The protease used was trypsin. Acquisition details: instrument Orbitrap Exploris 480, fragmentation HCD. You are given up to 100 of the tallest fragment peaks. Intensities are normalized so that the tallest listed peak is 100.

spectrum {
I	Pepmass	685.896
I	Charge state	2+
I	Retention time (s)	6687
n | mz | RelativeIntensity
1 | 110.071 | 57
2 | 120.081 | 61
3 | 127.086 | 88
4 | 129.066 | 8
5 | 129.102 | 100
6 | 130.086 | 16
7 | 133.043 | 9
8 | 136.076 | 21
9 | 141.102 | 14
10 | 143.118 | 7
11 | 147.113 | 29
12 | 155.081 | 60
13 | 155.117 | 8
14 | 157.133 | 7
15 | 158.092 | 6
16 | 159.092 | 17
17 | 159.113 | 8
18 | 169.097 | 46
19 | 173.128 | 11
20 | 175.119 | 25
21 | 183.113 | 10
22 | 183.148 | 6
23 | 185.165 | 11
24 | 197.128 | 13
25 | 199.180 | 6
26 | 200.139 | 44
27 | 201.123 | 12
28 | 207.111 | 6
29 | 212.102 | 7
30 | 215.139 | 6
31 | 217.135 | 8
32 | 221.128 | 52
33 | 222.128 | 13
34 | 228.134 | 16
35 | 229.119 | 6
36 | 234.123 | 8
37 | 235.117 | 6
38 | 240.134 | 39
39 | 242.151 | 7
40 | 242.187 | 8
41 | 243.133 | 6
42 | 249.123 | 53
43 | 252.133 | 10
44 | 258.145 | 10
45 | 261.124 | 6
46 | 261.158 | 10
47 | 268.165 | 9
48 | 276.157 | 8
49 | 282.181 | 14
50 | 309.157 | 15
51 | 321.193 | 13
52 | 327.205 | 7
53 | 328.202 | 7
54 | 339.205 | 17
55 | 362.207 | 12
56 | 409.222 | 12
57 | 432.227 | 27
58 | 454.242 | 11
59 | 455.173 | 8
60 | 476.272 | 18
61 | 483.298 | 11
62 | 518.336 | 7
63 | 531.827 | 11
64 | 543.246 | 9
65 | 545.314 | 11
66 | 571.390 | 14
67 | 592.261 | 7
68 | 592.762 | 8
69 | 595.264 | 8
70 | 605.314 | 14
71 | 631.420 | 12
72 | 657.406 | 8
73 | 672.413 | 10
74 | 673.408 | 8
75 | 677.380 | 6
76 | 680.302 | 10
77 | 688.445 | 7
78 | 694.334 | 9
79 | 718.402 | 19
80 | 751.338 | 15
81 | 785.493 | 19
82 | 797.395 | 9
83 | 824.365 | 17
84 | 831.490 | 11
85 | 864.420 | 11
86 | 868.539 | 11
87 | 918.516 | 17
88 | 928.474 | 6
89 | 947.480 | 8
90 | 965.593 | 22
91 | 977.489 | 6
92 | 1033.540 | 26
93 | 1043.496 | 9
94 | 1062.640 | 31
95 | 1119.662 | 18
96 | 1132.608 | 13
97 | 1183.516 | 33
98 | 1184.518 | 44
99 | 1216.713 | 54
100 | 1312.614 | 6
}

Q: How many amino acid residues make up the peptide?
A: Residues: 14.

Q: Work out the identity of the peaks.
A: 147.113 y1; 432.227 y4; 545.314 y5; 868.539 y8; 965.593 y9; 483.298 y9²⁺; 1062.640 y10; 531.827 y10²⁺; 1119.662 y11; 1216.713 y12; 155.081 b2; 252.133 b3; 309.157 b4; 129.102 y1-H2O; 130.086 y1-NH3; 261.124 y2-NH3; 234.123 b3-H2O; 127.086 a2; 677.380 precursor-NH3²⁺; 268.165 internal LPG; 518.336 internal PPPLI; 631.420 internal PPPLIL

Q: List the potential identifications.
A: GPPGPPPLILPGMK
Probability correct: 0.99

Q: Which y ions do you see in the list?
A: y1, y4, y5, y8, y9, y10, y11 and y12.

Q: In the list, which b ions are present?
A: b2, b3 and b4.